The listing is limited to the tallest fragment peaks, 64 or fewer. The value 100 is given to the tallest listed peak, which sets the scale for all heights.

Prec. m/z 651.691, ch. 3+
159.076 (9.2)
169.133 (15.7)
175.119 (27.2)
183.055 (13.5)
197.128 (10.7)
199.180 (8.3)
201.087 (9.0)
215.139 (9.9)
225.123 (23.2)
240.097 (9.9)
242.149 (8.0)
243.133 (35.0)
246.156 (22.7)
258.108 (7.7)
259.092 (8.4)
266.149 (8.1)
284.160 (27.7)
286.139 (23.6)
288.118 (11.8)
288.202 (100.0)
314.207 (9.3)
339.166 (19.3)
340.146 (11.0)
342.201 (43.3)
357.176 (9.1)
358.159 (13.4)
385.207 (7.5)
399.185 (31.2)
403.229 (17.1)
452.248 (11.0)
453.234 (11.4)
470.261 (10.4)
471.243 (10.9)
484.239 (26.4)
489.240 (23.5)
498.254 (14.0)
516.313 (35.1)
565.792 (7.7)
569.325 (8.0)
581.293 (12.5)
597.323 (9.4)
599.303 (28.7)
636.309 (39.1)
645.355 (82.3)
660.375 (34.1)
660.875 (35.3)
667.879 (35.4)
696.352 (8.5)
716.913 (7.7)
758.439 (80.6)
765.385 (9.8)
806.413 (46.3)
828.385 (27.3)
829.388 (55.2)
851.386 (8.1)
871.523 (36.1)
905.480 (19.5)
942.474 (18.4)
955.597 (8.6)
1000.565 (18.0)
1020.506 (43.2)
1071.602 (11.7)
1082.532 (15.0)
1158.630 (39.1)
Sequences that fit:
* EQVLQ[Deamidated]PVSAELLELDIR (prob. 98%)
Mods: deamidation on Q5
Calculated mass: 1952.0466 Da
Explained intensity: 59%
Bond coverage: 15 of 16
Protein match: Guanine nucleotide-binding protein-like 1 (GNL1, P36915)
Residues: 102-118
Protein's organism: Homo sapiens
Observed mass: 1952.051 Da
Order not fixed by the main ion series: E1-Q2
Ions assigned: 175.12 [y1]; 288.20 [y2]; 403.23 [y3]; 516.31 [y4]; 645.36 [y5]; 758.44 [y6]; 871.52 [y7]; 1000.57 [y8]; 1071.60 [y9]; 1158.63 [y10]; 258.11 [b2]; 357.18 [b3]; 470.26 [b4]; 599.30 [b5]; 696.35 [b6]; 1082.53 [b10]; 240.10 [b2-H2O]; 339.17 [b3-H2O]; 340.15 [b3-NH3]; 452.25 [b4-H2O]; 453.23 [b4-NH3]; 581.29 [b5-H2O]; 159.08 [int(SA)]; 169.13 [int(PV-CO)]; 197.13 [int(PV)]; 201.09 [int(AE)]; 215.14 [int(LQ[Deamidated]-CO)]; 243.13 [int(LQ[Deamidated])]; 266.15 [int(PVS-H2O)]; 284.16 [int(PVS)]; 288.12 [int(SAE)]; 342.20 [int(VLQ[Deamidated])]; 358.16 [int(ELD)]; 471.24 [int(LELD)]; 484.24 [int(PVSAE)]; 597.32 [int(PVSAEL)]

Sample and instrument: Organism of origin: Homo sapiens. A COFRADIC protocol is applied to enrich ubiquitinated peptides from a native human Jurkat cell lysate and map endogenous ubiquitination sites without tagged ubiquitin or remnant antibodies. A single lysate was processed and its COFRADIC fractions were analysed separately by LC-MS/MS. The sample: run type: fraction series; strain: Jurkat; material: cell lysate; extract: ubiquitinated peptides (COFRADIC enrichment); method: Q Exactive. Proteins were cut into peptides with trypsin. Fragmentation = HCD.